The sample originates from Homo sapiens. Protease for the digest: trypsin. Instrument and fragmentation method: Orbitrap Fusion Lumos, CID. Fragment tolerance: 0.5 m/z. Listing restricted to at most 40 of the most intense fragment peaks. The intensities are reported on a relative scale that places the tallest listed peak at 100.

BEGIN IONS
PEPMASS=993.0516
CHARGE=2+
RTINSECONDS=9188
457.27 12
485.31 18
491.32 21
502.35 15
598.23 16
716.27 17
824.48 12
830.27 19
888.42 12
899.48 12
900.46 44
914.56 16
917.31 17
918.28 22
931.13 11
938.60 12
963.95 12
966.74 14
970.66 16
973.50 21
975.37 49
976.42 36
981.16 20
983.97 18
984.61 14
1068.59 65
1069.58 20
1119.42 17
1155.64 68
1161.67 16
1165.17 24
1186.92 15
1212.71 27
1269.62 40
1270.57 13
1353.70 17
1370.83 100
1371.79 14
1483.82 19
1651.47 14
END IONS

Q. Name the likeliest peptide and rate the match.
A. QLFLITNSPFSFVDK[TMT6plex]
How sure: 0.99

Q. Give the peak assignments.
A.
485.31,b4-NH3
491.32,y2
502.35,b4
598.23,b5-NH3
824.48,y5
899.48,b8-H2O
900.46,b8-NH3
983.97,p-H2O(2+)
1068.59,y7
1069.58,y7 M+1
1155.64,y8
1161.67,b10
1269.62,y9
1270.57,y9 M+1
1353.70,y10-NH3
1370.83,y10
1371.79,y10 M+1
1483.82,y11

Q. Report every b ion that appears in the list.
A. b4 and b10.